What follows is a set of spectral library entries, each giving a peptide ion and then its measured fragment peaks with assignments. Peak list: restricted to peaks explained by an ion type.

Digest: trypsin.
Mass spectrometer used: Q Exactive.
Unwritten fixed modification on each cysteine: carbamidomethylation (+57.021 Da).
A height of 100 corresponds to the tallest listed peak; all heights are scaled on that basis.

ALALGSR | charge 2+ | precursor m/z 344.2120
```
[112.086, 3] immonium R-NH3
[145.061, 2] GS internal
[157.134, 100] a2
[158.093, 16] y1-NH3
[175.119, 18] y1
[185.129, 43] b2
[242.151, 2] ALG internal
[245.124, 6] y2-NH3
[256.166, 6] b3
[262.151, 1] y2
[302.146, 16] y3-NH3
[319.173, 28] y3
[329.183, 1] ALGS internal
[415.230, 6] y4-NH3
[432.258, 36] y4
[485.282, 4] y5-H2O
[486.268, 7] y5-NH3
[503.294, 99] y5
[616.381, 2] y6
```
Confidence: 0.98

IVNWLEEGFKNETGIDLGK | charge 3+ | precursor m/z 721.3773
```
[102.056, 9] immonium E
[120.081, 21] immonium F
[129.103, 52] y1-H2O
[130.087, 14] y1-NH3
[147.113, 23] y1
[159.092, 31] immonium W
[185.165, 100] a2
[186.124, 13] y2-H2O
[204.135, 30] y2
[213.161, 25] b2
[316.114, 4] EEG internal
[317.218, 20] y3
[327.203, 4] b3
[414.214, 8] NWL internal
[432.246, 14] y4
[602.347, 5] y6
[703.401, 5] y7
[825.429, 5] y15 2+
[946.491, 12] y9
[966.963, 5] y17-NH3 2+
```
Confidence: 0.99